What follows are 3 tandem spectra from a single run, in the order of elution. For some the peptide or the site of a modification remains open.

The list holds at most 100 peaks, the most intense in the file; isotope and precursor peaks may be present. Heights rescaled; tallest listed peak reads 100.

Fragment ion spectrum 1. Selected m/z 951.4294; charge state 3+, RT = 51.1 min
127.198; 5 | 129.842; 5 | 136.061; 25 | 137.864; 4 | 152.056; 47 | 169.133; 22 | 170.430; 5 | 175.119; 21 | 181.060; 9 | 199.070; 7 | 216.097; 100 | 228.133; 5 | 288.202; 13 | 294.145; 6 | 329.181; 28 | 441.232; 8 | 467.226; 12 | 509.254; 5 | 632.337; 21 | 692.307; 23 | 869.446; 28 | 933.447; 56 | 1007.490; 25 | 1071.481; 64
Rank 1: SQLPTLEQDGGTQNPVSS(ph)PGM(ox)SQELR
Match confidence: 70%
Alternatives: SQLPTLEQDGGTQNPVS(ph)SPGM(ox)SQELR [15%]
The peaks do not settle the modification site.
Organism: Homo sapiens
Labelled peaks under the best match: y1 = 175.119, b2-NH3 = 199.070, b2 = 216.097, y2 = 288.202, b3 = 329.181, internal PTLE = 441.232, y8²⁺ = 467.226, y5 = 632.337, y12²⁺ = 692.307, y8-CH4SO = 869.446, y8 = 933.447

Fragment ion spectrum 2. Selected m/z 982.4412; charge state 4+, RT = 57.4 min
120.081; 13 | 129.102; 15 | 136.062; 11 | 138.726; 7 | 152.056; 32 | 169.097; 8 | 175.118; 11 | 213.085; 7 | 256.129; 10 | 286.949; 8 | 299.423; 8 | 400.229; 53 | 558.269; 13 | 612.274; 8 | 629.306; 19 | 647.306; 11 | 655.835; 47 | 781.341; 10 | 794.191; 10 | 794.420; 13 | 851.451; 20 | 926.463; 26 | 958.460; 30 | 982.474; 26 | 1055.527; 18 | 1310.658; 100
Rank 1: AAFGTQAPDPGS(ph)TES(ph)LQEKPMEIAPSAGFGGSLHPGAR
Match confidence: 20%
Alternatives: AAFGTQAPDPGST(ph)ES(ph)LQEKPMEIAPSAGFGGSLHPGAR [10%]; AAFGTQAPDPGS(ph)T(ph)ESLQEKPMEIAPSAGFGGSLHPGAR [10%]; AAFGT(ph)QAPDPGSTES(ph)LQEKPMEIAPSAGFGGSLHPGAR [10%]
The peaks do not settle the modification site.
Labelled peaks under the best match: immonium F = 120.081, internal AP = 169.097, y1 = 175.118, internal PD = 213.085, internal APS = 256.129, y4 = 400.229, b6-H2O = 558.269, b7-H2O = 629.306, b7 = 647.306, y14²⁺ = 655.835, y8 = 794.420, y9 = 851.451, y19²⁺ = 926.463, y11 = 1055.527, y14 = 1310.658

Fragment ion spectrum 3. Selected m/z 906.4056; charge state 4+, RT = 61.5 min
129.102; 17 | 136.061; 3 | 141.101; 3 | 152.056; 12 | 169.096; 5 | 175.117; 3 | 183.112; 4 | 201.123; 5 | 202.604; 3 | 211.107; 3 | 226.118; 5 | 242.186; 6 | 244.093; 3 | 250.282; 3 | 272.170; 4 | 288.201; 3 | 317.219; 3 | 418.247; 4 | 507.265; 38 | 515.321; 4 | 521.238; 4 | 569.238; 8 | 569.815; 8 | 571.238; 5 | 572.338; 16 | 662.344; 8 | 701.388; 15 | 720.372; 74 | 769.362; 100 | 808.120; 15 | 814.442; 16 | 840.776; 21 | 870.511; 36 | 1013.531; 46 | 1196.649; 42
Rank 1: EVDPS(ph)TGELQSLQM(ox)PESEGPSSLDPSQEGPTGLK
Match confidence: 15%
Alternatives: EVDPSTGELQSLQM(ox)PESEGPSS(ph)LDPSQEGPTGLK [10%]; EVDPSTGELQS(ph)LQM(ox)PESEGPSSLDPSQEGPTGLK [10%]; EVDPSTGELQSLQM(ox)PES(ph)EGPSSLDPSQEGPTGLK [5%]
The peaks do not settle the modification site.
Labelled peaks under the best match: y1-H2O = 129.102, a2 = 201.123, b2-H2O = 211.107, y2-H2O = 242.186, y3 = 317.219, y10²⁺ = 507.265, y5 = 515.321, y6 = 572.338, y7 = 701.388, y10 = 1013.531

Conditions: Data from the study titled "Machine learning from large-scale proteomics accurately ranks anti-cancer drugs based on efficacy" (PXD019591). In terms of species, the sample is from Homo sapiens. Sample details: material: cancer cell line. Digested with trypsin. Spectra were acquired on Q Exactive Plus.